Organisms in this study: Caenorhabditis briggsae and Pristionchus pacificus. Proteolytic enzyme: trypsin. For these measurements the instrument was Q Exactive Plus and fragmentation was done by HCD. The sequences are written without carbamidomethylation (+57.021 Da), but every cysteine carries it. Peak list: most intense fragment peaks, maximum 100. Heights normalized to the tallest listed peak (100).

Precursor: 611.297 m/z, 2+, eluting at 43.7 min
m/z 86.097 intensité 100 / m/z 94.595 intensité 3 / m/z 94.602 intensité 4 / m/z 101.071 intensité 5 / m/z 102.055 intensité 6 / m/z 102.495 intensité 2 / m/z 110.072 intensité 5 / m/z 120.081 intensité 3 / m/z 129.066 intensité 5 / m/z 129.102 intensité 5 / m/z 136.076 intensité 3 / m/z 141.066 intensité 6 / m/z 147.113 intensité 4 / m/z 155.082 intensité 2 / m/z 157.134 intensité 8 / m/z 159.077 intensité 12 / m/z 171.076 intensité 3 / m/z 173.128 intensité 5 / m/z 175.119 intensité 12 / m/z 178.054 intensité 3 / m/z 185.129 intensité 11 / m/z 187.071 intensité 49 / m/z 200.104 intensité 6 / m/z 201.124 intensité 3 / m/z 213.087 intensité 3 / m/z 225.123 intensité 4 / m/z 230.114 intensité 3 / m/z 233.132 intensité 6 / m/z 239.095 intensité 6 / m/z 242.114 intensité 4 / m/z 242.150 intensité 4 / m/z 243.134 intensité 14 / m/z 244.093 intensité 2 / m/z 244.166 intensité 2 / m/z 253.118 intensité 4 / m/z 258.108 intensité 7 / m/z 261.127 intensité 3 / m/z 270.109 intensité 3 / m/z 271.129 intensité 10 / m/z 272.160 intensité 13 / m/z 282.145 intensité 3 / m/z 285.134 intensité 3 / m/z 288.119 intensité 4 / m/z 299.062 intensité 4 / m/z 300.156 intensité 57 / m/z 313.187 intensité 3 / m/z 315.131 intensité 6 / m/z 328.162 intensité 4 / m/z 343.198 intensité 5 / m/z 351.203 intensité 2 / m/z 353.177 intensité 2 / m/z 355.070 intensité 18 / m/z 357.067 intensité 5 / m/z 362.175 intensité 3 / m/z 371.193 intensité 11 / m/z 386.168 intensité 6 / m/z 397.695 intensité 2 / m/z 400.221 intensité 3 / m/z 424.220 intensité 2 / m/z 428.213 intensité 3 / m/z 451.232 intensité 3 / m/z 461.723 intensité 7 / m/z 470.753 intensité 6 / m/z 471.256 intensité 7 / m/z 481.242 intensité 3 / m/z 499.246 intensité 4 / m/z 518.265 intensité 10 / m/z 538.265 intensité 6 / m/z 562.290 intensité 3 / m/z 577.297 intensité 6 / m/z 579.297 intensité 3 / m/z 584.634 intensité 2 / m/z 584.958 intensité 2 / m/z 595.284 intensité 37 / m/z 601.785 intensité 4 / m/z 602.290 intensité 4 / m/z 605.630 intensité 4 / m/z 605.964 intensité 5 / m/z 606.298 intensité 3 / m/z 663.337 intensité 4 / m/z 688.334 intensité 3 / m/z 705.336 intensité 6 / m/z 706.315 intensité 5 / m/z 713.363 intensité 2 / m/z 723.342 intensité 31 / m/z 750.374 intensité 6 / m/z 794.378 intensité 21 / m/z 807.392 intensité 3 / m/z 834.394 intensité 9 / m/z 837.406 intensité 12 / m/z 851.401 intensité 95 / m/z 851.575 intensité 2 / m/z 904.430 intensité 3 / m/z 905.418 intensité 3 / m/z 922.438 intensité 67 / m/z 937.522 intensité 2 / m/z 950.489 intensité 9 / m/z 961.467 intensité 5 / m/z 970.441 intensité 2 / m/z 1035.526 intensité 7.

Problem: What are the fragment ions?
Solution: 175.12 (y1 +R), 451.23 (y3 +FE), 538.27 (y4 +S), 595.28 (y5 +G), 723.34 (y6 +Q), 362.18 (y6++), 794.38 (y7 +A), 397.70 (y7++), 851.40 (y8 +G), 922.44 (y9 +A), 461.72 (y9++), 1035.53 (y10 +I), 518.27 (y10++), 187.07 (b2 +GE), 300.16 (b3 +I), 371.19 (b4 +A), 428.21 (b5 +G), 705.34 (y6-H2O), 706.32 (y6-NH3), 904.43 (y9-H2O), 905.42 (y9-NH3), 282.15 (b3-H2O), 481.24 (b6-H2O), 159.08 (a2), 272.16 (a3), 343.20 (a4), 400.22 (a5), 602.29 (precursor-H2O++), 129.07 (internal AG), 157.13 (internal IA-CO), 185.13 (internal IA), 200.10 (internal AQ), 225.12 (internal EI-H2O), 242.15 (internal IAG), 243.13 (internal EI), 313.19 (internal IAGA), 328.16 (internal AGAQ), 86.10 (imm L/I), 101.07 (imm Q), 102.06 (imm E), 120.08 (imm F)

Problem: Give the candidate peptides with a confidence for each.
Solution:
  GEIAGAQGSFER - 99%

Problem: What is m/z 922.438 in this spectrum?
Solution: m/z 922.438, ion y9, the last 9 residues (AGAQGSFER), charge 1+.

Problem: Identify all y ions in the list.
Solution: y1, y3, y4, y5, y6, y7, y8, y9 and y10.

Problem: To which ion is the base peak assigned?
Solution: m/z 86.097 corresponds to imm L/I, i.e. the immonium ion of leucine or isoleucine.